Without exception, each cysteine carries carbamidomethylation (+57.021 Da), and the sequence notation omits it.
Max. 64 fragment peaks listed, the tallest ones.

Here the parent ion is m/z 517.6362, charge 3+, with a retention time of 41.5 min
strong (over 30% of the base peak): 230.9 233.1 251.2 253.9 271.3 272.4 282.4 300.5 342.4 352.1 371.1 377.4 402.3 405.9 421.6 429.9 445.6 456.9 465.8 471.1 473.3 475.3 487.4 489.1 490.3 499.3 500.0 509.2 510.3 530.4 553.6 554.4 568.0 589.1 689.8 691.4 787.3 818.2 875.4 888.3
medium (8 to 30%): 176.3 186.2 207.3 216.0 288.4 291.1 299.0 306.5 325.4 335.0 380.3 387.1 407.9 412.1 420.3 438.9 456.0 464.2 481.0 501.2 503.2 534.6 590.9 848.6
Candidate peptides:
1. FVKEATALGFLNLK [90%]
Calculated mass: 1549.8868 Da
Error: -0.0 ppm
Explained intensity: 12%
Bond coverage: 4 of 13
Protein match: Phosphoserine aminotransferase (serC, A0A2T5IN74)
Residues: 309-322
Marked peaks: [(288.4, "b5(2+)"), (487.4, "y4"), (489.1, "y9(2+)"), (589.1, "y11(2+) or b11(2+)"), (691.4, "y6"), (875.4, "y8")]

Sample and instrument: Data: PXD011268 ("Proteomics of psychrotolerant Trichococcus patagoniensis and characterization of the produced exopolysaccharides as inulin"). This one is from Trichococcus patagoniensis. Sample conditions: strain: DSM 18806T; material: cells; treatment: growth at 30 °C; extract: French press lysate, in-gel tryptic digest; fraction: gel slice b. Proteins were digested with trypsin. The mass spectrometer used was LTQ Orbitrap, with CID as the fragmentation method. Fragments were measured at unit resolution, so match them within 0.5 m/z.